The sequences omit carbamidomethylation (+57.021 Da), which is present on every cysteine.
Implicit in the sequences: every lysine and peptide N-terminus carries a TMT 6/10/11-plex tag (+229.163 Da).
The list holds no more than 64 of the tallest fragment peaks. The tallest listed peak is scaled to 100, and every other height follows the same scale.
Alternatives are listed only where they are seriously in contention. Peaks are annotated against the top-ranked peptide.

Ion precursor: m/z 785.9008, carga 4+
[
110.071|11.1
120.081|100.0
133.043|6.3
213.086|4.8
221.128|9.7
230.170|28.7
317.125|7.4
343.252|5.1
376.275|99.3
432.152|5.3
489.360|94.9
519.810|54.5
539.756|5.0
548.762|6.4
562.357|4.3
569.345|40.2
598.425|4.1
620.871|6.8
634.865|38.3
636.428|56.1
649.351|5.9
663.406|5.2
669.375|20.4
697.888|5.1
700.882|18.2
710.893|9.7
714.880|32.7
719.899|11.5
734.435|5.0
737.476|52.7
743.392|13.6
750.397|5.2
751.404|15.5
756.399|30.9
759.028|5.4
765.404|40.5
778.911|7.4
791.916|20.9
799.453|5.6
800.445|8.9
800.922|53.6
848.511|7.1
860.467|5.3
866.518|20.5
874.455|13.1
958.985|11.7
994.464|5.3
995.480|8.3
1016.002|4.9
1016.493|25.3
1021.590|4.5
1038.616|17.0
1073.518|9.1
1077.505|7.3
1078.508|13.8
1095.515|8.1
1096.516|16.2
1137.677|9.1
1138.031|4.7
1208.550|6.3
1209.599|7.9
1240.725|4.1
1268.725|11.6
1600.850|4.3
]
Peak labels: 376.275 is y1, 489.360 is y2, 636.428 is y3, 737.476 is y4, 866.518 is y5, 343.252 is b1, 598.425 is b3, 1038.616 is b7, 519.810 is b7 2+, 1137.677 is b8, 569.345 is b8 2+, 958.985 is b14 2+, 1016.493 is b15 2+, 1073.518 is b16 2+, 1138.031 is b17 2+, 759.028 is b17 3+, 848.511 is y5-H2O, 1021.590 is b7-NH3, 110.071 is imm(H), 120.081 is imm(F), 133.043 is imm(C(cam)), 230.170 is cleaved tag
Top hit: LVRPEVDVM[Oxidation]CTAFH[Oxidation]DNEETFLK
How sure: 70%

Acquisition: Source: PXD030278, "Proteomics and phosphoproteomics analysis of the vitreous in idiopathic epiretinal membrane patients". The sample is from Homo sapiens. The sample was digested using trypsin. The instrument in this experiment was Orbitrap Exploris 480; ions were fragmented by HCD.